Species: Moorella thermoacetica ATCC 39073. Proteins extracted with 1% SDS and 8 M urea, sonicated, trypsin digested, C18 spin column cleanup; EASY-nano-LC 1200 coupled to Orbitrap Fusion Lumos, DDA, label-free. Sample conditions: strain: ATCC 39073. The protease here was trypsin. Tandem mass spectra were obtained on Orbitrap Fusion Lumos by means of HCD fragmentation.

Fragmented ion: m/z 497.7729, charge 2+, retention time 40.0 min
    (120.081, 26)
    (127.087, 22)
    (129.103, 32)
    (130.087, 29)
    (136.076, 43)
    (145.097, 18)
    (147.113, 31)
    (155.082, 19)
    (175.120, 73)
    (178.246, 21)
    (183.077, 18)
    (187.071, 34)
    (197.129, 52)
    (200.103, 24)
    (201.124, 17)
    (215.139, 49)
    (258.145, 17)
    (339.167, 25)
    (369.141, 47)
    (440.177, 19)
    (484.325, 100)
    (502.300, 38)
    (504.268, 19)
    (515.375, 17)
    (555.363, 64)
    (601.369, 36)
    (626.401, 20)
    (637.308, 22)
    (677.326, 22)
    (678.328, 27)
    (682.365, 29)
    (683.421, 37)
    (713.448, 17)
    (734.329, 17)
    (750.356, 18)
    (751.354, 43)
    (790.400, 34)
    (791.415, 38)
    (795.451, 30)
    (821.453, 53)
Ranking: {"AQIIQEHR": "doubtful", "FVM(+15.99)AELIR": "doubtful"}
Another sequence also explains some of the peaks.
Neutral mass: 993.531 Da
Labelled peaks for the leading candidate:
y1: 175.120
b2-17: 183.077
b2: 200.103
y5: 682.365
y6: 795.451